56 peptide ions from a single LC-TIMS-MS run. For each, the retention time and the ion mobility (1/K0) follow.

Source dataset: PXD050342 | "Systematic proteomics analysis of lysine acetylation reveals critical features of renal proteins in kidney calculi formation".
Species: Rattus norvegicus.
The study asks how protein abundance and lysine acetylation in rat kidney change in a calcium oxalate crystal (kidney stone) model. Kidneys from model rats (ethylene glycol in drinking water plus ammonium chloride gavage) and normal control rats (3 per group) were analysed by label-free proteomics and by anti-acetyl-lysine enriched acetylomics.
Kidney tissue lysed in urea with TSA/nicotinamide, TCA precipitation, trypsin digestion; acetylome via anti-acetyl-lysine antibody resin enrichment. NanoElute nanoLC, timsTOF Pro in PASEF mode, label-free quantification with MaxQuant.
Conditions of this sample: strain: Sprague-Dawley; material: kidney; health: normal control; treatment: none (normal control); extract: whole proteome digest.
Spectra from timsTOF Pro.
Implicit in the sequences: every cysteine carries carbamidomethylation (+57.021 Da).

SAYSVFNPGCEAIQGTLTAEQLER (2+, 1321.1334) RT 74.9 min; 1/K0 = 1.353
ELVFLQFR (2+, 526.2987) RT 75.1 min; 1/K0 = 0.871
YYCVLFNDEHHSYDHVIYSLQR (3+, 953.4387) RT 58.1 min; 1/K0 = 1.107
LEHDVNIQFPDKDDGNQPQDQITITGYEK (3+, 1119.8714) RT 53.5 min; 1/K0 = 1.099
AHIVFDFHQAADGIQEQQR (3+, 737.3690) RT 47.0 min; 1/K0 = 1.008
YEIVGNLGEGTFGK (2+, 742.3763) RT 55.8 min; 1/K0 = 1.021
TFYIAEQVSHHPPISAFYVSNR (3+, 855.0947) RT 64.1 min; 1/K0 = 1.038
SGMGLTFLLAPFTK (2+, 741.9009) RT 83.0 min; 1/K0 = 1.038
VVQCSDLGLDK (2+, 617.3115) RT 26.2 min; 1/K0 = 0.949
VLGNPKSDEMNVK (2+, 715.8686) RT 15.8 min; 1/K0 = 1.040
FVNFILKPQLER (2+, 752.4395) RT 61.6 min; 1/K0 = 1.108
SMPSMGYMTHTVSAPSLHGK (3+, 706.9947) RT 41.9 min; 1/K0 = 0.970
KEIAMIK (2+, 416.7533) RT 13.2 min; 1/K0 = 0.792
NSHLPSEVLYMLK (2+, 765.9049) RT 63.8 min; 1/K0 = 1.063
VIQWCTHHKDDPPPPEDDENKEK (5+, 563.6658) RT 12.9 min; 1/K0 = 0.861
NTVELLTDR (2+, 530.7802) RT 34.8 min; 1/K0 = 0.889
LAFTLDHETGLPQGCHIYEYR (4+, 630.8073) RT 56.3 min; 1/K0 = 0.956
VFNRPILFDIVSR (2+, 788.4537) RT 72.8 min; 1/K0 = 1.087
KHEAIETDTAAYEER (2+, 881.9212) RT 12.9 min; 1/K0 = 1.123
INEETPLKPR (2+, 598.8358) RT 14.8 min; 1/K0 = 0.946
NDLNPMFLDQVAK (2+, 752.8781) RT 65.4 min; 1/K0 = 1.050
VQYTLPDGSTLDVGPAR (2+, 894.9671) RT 64.7 min; 1/K0 = 1.145
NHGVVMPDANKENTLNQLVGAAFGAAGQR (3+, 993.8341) RT 72.1 min; 1/K0 = 1.149
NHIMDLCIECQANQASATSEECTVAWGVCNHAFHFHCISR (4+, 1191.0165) RT 63.9 min; 1/K0 = 1.172
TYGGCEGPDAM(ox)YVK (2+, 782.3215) RT 21.7 min; 1/K0 = 1.029
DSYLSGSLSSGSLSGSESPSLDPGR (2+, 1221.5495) RT 57.8 min; 1/K0 = 1.282
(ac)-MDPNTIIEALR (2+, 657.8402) RT 82.9 min; 1/K0 = 0.984
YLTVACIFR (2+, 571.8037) RT 68.2 min; 1/K0 = 0.910
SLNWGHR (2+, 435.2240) RT 13.9 min; 1/K0 = 0.796
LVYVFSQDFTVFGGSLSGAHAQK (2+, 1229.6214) RT 78.8 min; 1/K0 = 1.363
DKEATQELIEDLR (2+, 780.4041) RT 49.3 min; 1/K0 = 1.058
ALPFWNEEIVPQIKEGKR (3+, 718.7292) RT 66.4 min; 1/K0 = 0.914
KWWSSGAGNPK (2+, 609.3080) RT 17.3 min; 1/K0 = 0.956
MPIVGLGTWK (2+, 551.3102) RT 65.5 min; 1/K0 = 0.883
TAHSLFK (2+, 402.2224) RT 11.7 min; 1/K0 = 0.788
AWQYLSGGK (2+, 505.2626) RT 32.3 min; 1/K0 = 0.861
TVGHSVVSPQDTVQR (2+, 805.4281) RT 15.6 min; 1/K0 = 1.069
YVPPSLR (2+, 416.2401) RT 23.8 min; 1/K0 = 0.806
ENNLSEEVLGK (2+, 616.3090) RT 35.1 min; 1/K0 = 0.942
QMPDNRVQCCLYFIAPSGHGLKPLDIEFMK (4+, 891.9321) RT 76.8 min; 1/K0 = 1.056
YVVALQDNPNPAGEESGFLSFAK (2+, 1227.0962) RT 77.3 min; 1/K0 = 1.346
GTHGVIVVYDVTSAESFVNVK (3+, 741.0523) RT 70.2 min; 1/K0 = 0.940
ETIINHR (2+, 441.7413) RT 8.2 min; 1/K0 = 0.809
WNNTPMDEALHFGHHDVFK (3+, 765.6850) RT 54.0 min; 1/K0 = 0.978
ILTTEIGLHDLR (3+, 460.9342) RT 49.0 min; 1/K0 = 0.815
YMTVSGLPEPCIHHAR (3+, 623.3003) RT 37.3 min; 1/K0 = 0.873
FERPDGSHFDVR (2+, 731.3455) RT 22.1 min; 1/K0 = 1.026
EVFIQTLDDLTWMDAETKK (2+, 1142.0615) RT 79.5 min; 1/K0 = 1.302
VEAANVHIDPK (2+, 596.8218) RT 17.0 min; 1/K0 = 0.944
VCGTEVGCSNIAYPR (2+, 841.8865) RT 32.3 min; 1/K0 = 1.065
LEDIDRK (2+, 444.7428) RT 8.0 min; 1/K0 = 0.821
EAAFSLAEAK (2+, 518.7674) RT 34.8 min; 1/K0 = 0.869
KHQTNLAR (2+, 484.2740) RT 4.4 min; 1/K0 = 0.821
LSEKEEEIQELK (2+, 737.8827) RT 21.9 min; 1/K0 = 1.050
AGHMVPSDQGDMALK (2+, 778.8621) RT 17.5 min; 1/K0 = 1.049
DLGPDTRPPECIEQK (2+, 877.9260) RT 28.3 min; 1/K0 = 1.102